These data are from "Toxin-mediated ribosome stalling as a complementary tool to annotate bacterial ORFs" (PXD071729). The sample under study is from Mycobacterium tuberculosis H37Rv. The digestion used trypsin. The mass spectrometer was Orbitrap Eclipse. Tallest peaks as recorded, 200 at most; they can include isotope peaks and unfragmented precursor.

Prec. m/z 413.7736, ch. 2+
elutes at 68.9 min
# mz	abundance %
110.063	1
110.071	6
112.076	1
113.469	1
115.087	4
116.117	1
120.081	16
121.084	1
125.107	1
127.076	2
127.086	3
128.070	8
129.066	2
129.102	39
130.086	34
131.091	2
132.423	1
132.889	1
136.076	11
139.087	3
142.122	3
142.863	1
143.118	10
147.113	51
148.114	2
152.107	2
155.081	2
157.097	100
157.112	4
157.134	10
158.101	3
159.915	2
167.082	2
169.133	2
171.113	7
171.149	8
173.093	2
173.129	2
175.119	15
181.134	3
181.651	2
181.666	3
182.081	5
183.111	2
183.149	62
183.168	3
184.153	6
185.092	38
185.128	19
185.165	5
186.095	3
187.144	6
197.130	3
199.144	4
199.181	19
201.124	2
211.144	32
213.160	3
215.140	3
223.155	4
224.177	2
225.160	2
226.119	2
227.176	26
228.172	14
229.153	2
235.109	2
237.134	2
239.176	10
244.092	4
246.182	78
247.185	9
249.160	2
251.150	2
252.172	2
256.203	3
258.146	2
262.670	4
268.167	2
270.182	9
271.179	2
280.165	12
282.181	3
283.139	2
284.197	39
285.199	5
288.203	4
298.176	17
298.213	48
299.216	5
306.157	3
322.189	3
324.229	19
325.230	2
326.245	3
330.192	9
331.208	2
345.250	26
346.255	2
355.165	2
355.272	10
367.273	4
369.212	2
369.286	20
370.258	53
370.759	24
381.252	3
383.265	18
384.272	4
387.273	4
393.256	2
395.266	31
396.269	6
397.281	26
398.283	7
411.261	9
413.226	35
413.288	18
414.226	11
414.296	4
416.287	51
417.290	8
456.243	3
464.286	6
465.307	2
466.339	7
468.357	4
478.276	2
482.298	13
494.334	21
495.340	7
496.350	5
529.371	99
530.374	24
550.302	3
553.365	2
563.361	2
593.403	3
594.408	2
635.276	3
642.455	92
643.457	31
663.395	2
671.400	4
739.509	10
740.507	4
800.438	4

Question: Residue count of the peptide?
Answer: Peptide length = 8 residues.

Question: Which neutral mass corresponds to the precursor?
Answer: Take the m/z, subtract 1.00728, multiply what remains by 2, and you get 825.533 Da.

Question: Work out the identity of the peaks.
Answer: 147.113 [y1 +K]; 246.182 [y2 +V]; 345.250 [y3 +V]; 416.287 [y4 +A]; 529.371 [y5 +L]; 642.455 [y6 +L]; 739.509 [y7 +P]; 370.258 [y7++]; 185.092 [b2 +SP]; 298.176 [b3 +L]; 411.261 [b4 +L]; 482.298 [b5 +A]; 129.102 [y1-H2O]; 130.086 [y1-NH3]; 228.172 [y2-H2O]; 229.153 [y2-NH3]; 167.082 [b2-H2O]; 280.165 [b3-H2O]; 464.286 [b5-H2O]; 563.361 [b6-H2O]; 157.097 [a2]; 270.182 [a3]; 383.265 [a4]; 143.118 [int AV-CO]; 157.134 [int LA-CO]; 171.113 [int AV]; 171.149 [int VV-CO]; 183.149 [int PL-CO]; 185.128 [int LA]; 199.144 [int VV]; 199.181 [int LL-CO]; 211.144 [int PL]; 227.176 [int LL]; 284.197 [int LAV]; 298.213 [int LLA]; 324.229 [int PLL]; 395.266 [int PLLA]; 397.281 [int LLAV]; 494.334 [int PLLAV]; 593.403 [int PLLAVV]; 131.091 [y1-NH3 isotope]; 148.114 [y1 isotope]; 158.101 [a2 isotope]; 184.153 [int PL-CO isotope]; 186.095 [b2 isotope]; 247.185 [y2 isotope]; 285.199 [int LAV isotope]; 299.216 [int LLA isotope]; 325.230 [int PLL isotope]; 346.255 [y3 isotope]; 370.759 [y7++ isotope]; 384.272 [a4 isotope]; 396.269 [int PLLA isotope]; 398.283 [int LLAV isotope]; 417.290 [y4 isotope]; 495.340 [int PLLAV isotope]; 530.374 [y5 isotope]; 594.408 [int PLLAVV isotope]; 643.457 [y6 isotope]; 740.507 [y7 isotope]

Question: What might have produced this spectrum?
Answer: SPLLAVVK (0.99)

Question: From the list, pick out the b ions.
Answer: b2, b3, b4 and b5.